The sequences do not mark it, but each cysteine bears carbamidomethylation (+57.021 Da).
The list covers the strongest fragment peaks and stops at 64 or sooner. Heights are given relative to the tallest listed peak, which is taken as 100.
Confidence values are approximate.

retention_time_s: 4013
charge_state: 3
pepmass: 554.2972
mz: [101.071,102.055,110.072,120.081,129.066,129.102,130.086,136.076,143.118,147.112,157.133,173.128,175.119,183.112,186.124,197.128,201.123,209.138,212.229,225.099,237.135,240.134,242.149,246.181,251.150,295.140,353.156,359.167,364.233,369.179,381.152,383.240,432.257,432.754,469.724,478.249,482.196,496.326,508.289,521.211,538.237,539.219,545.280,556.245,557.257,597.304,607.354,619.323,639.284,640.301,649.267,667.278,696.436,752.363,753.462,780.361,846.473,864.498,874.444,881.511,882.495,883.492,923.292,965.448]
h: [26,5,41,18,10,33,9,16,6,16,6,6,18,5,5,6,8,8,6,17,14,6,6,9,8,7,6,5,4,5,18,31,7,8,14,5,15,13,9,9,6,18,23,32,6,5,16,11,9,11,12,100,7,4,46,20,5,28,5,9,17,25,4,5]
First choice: (+27.99)-NTHTGQIQGSLIHVK [fairly confident, 85%]
PTMs: formylation on the N-terminus
Molecular formula: C71H117N23O23
Precursor mass error: +0.3 ppm
From protein: Acylcarnitine hydrolase (Ces2c, Q91WG0)
Position in protein: 37-51
Species: Mus musculus
Neutral mass: 1659.870 Da
Order taken from the database: N1-H3, S10-L11
Annotation: imm(Q) (101.07), imm(H) (110.07), y1-H2O+ (129.10), y1-NH3+ (130.09), y1+ (147.11), internal-SL-CO (173.13), internal-SL-H2O (183.11), internal-SL (201.12), internal-HV-CO (209.14), internal-HV (237.14), internal-QI (242.15), y2+ (246.18), internal-IH (251.15), a3+ (353.16), internal-LIH (364.23), b3+ (381.15), y3+ (383.24), y8-H2O++ (432.26), y8-NH3++ (432.75), b4+ (482.20), y4+ (496.33), b5-H2O+ (521.21), b5+ (539.22), a6+ (639.28), b6-H2O+ (649.27), b6+ (667.28), y6+ (696.44), a7+ (752.36), y7+ (753.46), b7+ (780.36), y8-NH3+ (864.50), y8+ (881.51), b9+ (965.45)

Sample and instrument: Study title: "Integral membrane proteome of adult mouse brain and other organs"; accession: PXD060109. Origin (species): Mus musculus. Recorded for this sample: genotype: wild type; material: kidney; extract: integral membrane fraction (carbonate-extracted); time: adult. Proteolysis: trypsin.